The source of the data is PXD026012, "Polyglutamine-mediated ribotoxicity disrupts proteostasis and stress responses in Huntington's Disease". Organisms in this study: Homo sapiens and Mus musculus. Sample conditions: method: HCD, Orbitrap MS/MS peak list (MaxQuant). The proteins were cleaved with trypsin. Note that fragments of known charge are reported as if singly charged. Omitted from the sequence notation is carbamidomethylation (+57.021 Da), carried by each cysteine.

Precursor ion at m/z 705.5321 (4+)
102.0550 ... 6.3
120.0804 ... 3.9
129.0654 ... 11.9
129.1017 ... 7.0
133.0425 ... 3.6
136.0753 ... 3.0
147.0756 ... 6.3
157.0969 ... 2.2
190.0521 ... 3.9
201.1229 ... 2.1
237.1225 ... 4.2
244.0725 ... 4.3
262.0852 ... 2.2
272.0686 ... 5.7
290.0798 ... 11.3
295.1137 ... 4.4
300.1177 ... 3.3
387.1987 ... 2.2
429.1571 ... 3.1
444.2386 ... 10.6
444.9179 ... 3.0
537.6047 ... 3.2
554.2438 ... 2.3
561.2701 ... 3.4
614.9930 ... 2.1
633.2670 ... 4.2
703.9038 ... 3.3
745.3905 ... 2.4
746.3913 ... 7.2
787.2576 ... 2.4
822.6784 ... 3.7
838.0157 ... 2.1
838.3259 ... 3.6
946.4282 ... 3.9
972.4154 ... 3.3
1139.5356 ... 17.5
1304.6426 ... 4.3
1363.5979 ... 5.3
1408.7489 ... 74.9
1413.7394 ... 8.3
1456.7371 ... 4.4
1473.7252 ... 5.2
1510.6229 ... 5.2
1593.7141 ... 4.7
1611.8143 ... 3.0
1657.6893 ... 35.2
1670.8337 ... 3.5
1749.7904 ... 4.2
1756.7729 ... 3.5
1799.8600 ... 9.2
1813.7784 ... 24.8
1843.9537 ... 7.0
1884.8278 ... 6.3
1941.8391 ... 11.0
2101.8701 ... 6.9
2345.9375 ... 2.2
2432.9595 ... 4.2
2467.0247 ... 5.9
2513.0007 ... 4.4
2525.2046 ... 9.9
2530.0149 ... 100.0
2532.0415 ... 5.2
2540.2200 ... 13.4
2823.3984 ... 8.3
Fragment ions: a1 102.0550 | imm F 120.0804 | int(GA) 129.0654 | y1-H2O 129.1017 | imm C(cam) 133.0425 | imm Y 136.0753 | int(GV) 157.0969 | a2 262.0852 | b2-H2O 272.0686 | b2 290.0798 | int(PSD) 300.1177 | int(PSDE) 429.1571 | y11 1363.5979 | y12 1510.6229 | y13 1657.6893 | y15-CH4SO 1749.7904 | y14 1756.7729 | y15 1813.7784 | y16 1884.8278 | y17 1941.8391 | y18 2101.8701 | y20 2345.9375 | y21 2432.9595 | y22-NH3 2513.0007 | y22 2530.0149
Peptide candidates:
  ECPSDECGAGVFM(+15.99)GSHFDRHYCGK: fairly high, 90%
Mods: oxidation on M13 | Molecular formula: C116H167N35O40S4 | Calculated monoisotopic mass: 2818.0992 Da | Precursor error: +0.0 ppm | Bonds covered: 11 of 23 | Taxon: Mus musculus | Residues the ladder does not order: E1-C2, D5-E6, G14-K24